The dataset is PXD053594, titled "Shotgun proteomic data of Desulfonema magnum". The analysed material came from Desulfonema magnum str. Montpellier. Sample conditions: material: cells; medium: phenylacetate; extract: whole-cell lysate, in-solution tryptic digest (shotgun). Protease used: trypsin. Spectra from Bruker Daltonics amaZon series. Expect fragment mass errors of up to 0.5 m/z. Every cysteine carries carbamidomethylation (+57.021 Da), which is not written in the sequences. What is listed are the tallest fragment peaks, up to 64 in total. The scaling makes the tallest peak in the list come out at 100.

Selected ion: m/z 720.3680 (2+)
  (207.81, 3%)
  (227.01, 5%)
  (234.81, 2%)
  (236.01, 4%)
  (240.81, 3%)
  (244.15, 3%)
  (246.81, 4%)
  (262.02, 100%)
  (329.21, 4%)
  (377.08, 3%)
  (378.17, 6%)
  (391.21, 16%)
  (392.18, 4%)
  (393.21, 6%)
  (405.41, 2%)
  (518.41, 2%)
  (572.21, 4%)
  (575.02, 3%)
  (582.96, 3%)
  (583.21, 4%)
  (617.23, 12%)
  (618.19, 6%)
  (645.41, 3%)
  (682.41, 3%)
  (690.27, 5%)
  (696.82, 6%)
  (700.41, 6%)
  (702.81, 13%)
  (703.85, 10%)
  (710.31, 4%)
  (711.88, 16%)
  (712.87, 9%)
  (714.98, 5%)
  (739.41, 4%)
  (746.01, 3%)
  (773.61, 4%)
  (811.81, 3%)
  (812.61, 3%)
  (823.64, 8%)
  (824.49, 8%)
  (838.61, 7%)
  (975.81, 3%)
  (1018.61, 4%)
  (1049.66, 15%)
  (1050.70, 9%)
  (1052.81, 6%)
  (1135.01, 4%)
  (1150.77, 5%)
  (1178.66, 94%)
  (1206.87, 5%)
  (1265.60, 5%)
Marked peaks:
y2 262.02
b10 1178.66
y3 391.21
b9 1049.66
y5 617.23
b9 isotope 1050.70
b7 823.64
y5 isotope 618.19
b11 1265.60
y8-17 1018.61
y3 isotope 392.18
y9(2+) 575.02
a4 377.08
y2-18 244.15
y8(2+) 518.41
b4 405.41
Top hit: YAGIYVRPEESR
Match confidence: near certain, 99%
PTMs: none
Monoisotopic mass: 1438.7205 Da
Mass error: +0.7 ppm
Explained intensity: 61%
Bond coverage: 6 of 11
Protein's organism: Desulfonema magnum
Order not fixed by the main ion series: Y1-G3, Y5-R7, P8-E9